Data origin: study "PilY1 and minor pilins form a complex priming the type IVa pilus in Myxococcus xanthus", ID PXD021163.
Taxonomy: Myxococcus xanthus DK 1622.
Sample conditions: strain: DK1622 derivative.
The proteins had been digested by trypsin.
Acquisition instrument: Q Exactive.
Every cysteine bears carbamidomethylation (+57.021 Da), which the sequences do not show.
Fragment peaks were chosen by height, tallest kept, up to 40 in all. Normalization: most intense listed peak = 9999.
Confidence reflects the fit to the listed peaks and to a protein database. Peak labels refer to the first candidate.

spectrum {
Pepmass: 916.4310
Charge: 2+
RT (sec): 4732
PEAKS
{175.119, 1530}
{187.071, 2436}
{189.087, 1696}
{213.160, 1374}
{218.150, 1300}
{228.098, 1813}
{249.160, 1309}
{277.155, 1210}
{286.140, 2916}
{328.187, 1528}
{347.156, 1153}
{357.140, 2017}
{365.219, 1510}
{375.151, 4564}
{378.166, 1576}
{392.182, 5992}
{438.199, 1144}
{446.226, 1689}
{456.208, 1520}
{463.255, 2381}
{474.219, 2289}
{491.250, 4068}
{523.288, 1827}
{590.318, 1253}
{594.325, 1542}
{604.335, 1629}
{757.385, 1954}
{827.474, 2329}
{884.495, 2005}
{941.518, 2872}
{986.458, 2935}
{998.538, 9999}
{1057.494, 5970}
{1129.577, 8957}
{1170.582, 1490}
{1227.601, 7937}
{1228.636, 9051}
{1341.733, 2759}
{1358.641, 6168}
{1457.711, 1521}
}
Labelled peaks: internal-GE 187.07 | b2 189.09 | y2 218.15 | b3-H2O 228.10 | internal-GEV 286.14 | a4 347.16 | b4-H2O 357.14 | y3 365.22 | b4 375.15 | a5 446.23 | b5-H2O 456.21 | b5 474.22 | y5 523.29 | y6 594.33 | y7 757.39 | y9 986.46 | y10 1057.49 | y11 1170.58 | y12 1227.60 | y13 1358.64 | y14 1457.71
Sequence: STGEVMGLANDYASAFAK (99%)
Elemental formula: C79H122N20O28S | Calculated mass: 1830.8458 Da | Precursor error: +0.9 ppm | Share of listed intensity explained: 47% | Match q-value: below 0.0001 | From protein: Carbamoyl phosphate synthase large chain (carB, Q1D6Y8) | Residues: 914-931 | Organism: Myxococcus xanthus | Precursor neutral mass: 1830.847 Da
Further peaks fit a co-eluting peptide: LYDVIVMGGGPAGATLAAR (2+, m/z 916.49): y1 175.12 | b2 277.16 | b3 392.18 | b4 491.25 | b5 604.34 | y9 827.47 | y10 884.50 | y11 941.52 | y12 998.54 | y13 1129.58 | y15 1341.73